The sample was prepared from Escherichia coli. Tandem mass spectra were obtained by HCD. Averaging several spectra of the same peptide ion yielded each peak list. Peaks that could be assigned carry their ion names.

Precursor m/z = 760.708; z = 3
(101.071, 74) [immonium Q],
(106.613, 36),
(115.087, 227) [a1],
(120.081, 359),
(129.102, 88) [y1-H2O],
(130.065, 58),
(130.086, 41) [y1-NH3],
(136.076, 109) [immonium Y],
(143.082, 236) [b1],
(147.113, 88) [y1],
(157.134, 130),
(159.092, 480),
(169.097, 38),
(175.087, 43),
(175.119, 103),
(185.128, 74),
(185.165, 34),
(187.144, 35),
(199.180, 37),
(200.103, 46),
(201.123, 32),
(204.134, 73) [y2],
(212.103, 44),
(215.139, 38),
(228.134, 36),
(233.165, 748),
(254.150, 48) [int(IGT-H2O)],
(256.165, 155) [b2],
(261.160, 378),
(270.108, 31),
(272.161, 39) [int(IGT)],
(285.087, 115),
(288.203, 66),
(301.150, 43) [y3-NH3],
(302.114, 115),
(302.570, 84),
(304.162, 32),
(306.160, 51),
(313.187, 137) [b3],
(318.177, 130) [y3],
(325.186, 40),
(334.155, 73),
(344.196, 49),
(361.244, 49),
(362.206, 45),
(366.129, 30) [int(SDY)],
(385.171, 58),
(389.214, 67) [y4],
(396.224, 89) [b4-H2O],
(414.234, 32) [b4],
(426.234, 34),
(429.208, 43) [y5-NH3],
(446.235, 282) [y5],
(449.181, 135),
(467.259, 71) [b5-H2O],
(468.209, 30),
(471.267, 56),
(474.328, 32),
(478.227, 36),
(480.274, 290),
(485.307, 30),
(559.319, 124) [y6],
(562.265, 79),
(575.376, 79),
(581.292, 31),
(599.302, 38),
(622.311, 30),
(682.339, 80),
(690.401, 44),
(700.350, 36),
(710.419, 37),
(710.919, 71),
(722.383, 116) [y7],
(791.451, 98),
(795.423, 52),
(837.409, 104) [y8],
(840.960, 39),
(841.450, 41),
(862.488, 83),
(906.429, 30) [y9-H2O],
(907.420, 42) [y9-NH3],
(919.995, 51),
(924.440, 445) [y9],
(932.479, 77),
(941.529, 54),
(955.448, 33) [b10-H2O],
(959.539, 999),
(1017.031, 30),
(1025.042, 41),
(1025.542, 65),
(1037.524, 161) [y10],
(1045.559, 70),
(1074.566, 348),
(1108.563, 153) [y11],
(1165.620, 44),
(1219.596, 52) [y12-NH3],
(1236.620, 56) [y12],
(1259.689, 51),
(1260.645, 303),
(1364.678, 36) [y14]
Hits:
1) [Carbamyl]-VIGTATSENGAQAISDYLGANGK	almost certain, 99%
Modifications: carbamylation on the N-terminus; Formula: C95H154N28O37; Explained intensity: 33%; Protein match: 3-oxoacyl-[acyl-carrier-protein] reductase FabG (fabG, P0AEK2); Protein positions: 32-54